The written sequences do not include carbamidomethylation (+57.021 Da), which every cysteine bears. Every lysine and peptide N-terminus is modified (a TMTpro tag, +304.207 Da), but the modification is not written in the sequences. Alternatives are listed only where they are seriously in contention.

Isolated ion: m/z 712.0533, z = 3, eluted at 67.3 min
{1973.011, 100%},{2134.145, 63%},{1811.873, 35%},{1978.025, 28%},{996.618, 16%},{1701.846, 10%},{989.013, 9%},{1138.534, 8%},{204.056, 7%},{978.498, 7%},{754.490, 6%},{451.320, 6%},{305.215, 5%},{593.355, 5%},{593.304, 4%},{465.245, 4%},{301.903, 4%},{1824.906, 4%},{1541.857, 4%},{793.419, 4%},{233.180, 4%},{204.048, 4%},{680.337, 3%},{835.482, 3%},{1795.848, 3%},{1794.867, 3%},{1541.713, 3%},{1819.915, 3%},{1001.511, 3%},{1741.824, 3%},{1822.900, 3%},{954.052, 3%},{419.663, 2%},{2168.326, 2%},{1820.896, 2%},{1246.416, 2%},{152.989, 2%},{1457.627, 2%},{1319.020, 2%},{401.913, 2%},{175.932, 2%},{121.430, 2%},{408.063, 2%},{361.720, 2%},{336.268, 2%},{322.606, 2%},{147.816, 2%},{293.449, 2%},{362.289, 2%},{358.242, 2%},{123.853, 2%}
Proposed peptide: CQSLTEDLEFRK (probable)
Precursor mass error: -0.2 ppm
Explained intensity: 30%
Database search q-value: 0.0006
Observed mass: 2133.138 Da
Order taken from the database: T5-D7, L8-E9, F10-R11
Interpreted peaks:
- 2134.145: precursor
- 996.618: y5
- 1138.534: b7
- 754.490: y3
- 451.320: y1
- 305.215: cleaved tag
- 593.304: b2
- 465.245: b1
- 1541.857: y10
- 793.419: b4
- 680.337: b3

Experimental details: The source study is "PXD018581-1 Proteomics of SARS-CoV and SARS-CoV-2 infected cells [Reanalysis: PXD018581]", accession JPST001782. Conditions of this sample: organism: Homo sapiens; strain: H1299; material: cells. enzyme=trypsin. Tandem mass spectra were obtained on Q Exactive HF-X.